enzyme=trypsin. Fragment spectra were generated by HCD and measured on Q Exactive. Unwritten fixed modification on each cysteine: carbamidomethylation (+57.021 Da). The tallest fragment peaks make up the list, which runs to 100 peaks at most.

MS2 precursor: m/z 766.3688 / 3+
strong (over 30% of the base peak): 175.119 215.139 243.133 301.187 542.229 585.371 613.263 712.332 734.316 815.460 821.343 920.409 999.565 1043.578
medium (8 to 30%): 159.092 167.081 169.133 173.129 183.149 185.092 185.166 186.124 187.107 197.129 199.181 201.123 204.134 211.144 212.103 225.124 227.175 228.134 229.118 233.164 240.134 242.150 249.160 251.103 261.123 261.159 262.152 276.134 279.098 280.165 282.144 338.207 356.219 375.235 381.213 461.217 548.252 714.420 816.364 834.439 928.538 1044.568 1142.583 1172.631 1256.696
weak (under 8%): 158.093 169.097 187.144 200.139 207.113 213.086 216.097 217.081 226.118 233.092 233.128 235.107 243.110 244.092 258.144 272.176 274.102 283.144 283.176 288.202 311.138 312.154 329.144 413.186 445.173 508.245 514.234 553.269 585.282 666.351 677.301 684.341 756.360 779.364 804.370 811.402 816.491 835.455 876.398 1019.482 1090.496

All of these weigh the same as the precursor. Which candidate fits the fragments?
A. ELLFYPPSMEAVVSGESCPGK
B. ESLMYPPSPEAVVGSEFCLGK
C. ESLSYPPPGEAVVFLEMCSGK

Option: A; peptide: ELLFYPPSMEAVVSGESCPGK. Count the b and y ions that match: 13 for A, 2 for B and 4 for C.

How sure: 0.99
Peak labels: y3 = 301.187, b2 = 243.133, y8 = 821.343, a2 = 215.139, int. PPSMEA = 613.263, y9 = 920.409, y7 = 734.316, int. PPSME = 542.229, b3 = 356.219, b3-H2O = 338.207, y5 = 548.252, y2 = 204.134, int. PPS = 282.144, y4 = 461.217, y2-H2O = 186.124, y16(2+) = 816.364, b2-H2O = 225.124, y2-NH3 = 187.107, b5 = 666.351, y10 = 1019.482, y6 = 677.301, y3-H2O = 283.176, int. PSME = 445.173, int. SGE = 274.102, int. PPSM = 413.186
Apparently also in the isolation window: YDPSLTFSENVDLTEPIISR [z=3] - y1 = 175.119, y2 = 262.152, b2 = 279.098, y3 = 375.235, y5 = 585.371, y7 = 815.460, y9 = 1043.578